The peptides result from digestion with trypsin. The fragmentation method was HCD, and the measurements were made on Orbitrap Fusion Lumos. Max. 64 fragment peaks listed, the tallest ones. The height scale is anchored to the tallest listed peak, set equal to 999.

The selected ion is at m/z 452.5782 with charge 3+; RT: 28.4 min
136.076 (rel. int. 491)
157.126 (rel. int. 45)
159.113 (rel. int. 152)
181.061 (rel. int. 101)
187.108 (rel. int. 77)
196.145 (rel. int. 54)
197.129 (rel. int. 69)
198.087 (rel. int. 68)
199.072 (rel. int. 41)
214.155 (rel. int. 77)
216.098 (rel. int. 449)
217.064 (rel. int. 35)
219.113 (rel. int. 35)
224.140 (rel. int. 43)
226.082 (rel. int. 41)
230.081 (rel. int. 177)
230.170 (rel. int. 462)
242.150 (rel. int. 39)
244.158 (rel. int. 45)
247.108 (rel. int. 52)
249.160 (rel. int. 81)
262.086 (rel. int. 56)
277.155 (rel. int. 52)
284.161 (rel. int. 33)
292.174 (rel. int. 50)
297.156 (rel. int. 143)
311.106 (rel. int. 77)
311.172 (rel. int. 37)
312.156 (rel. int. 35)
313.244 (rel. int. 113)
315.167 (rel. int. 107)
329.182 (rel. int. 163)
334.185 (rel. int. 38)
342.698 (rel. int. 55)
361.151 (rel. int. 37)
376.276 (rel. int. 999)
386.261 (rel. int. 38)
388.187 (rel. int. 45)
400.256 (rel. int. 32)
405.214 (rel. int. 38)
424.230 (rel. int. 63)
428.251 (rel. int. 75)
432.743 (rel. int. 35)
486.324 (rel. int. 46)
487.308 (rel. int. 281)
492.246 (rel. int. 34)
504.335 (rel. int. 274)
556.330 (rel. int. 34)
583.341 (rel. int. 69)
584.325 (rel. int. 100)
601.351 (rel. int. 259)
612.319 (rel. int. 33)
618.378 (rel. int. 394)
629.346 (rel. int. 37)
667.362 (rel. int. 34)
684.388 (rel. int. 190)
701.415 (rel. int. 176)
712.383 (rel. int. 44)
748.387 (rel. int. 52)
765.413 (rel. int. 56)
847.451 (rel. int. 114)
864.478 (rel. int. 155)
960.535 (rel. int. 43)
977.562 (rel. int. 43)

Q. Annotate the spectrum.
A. 376.276 y1+ +K[TMT6plex] | 504.335 y2+ +Q | 618.378 y3+ +N | 765.413 y4+ +M[Oxidation] | 187.108 b2+ +VS | 315.167 b3+ +Q | 428.251 b4+ +L | 486.324 y2-H2O+ | 487.308 y2-NH3+ | 244.158 y2-NH3++ | 601.351 y3-NH3+ | 701.415 y4-CH4SO+ | 748.387 y4-NH3+ | 864.478 y5-CH4SO+ | 977.562 y6-CH4SO+ | 297.156 b3-H2O+ | 159.113 a2+ | 400.256 a4+ | 198.087 int. SQ-H2O | 214.155 int. QL-CO | 216.098 int. SQ | 242.150 int. QL | 249.160 int. LY-CO | 262.086 int. M[Oxidation]N | 277.155 int. LY | 311.106 int. YM[Oxidation] | 311.172 int. SQL-H2O | 329.182 int. SQL | 405.214 int. QLY | 492.246 int. SQLY | 136.076 Imm-Y | 230.170 tag ion

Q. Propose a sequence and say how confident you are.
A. VSQLYM[Oxidation]NQK[TMT6plex], 0.99

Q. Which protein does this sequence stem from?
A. Glycogen phosphorylase, liver form (Pygl, Q9ET01), residues 788 to 796.